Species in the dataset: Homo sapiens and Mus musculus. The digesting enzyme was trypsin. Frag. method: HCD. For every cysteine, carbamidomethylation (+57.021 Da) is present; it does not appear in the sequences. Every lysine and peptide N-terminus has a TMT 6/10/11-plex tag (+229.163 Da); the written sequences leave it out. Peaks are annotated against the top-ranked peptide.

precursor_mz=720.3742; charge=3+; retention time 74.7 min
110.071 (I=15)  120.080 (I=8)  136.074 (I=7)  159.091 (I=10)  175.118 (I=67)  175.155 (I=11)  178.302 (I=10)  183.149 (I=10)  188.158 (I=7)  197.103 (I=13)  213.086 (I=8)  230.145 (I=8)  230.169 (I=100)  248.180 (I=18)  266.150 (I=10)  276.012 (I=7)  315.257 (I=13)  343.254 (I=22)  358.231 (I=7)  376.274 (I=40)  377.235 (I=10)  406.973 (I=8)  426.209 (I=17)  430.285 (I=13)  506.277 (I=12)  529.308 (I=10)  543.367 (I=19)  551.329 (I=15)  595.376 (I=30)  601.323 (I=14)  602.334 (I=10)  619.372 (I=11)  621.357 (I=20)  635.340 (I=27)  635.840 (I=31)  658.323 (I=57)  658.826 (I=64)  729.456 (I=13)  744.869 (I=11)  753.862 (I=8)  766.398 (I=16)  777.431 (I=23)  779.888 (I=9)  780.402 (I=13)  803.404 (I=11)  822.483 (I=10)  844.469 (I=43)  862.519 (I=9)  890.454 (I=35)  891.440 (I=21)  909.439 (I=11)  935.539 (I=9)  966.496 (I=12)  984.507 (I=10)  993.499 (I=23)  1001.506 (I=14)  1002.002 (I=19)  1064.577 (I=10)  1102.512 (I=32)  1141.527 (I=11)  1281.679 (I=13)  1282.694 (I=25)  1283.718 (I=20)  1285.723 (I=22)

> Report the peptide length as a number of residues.
It contains 17 residues.

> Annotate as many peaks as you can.
159.091 is immonium W; 175.118 is y_1; 230.169 is tag ion; 315.257 is a_1; 343.254 is b_1; 426.209 is DGRP internal; 430.285 is b_2; 529.308 is b_7 2+; 543.367 is b_3; 601.323 is y_5; 635.340 is b_9 2+; 635.840 is b_9 2+ isotope; 658.323 is y_12 2+; 658.826 is y_12 2+ isotope; 729.456 is b_4; 779.888 is b_12 2+; 803.404 is y_7; 844.469 is b_5; 1102.512 is y_10

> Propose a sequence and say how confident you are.
LSLWDGRPDSMAPLTDR (confidence 99%)

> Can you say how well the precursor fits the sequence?
The theoretical value, m/z 720.3754, yields a relative error of -1.7 ppm.

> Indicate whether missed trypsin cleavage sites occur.
Missed sites: 0.

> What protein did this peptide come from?
Conserved oligomeric Golgi complex subunit 3 (Cog3, Q8CI04, Mus musculus), residues 14 to 30.

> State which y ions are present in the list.
y1, y5, y7, y10 and y12.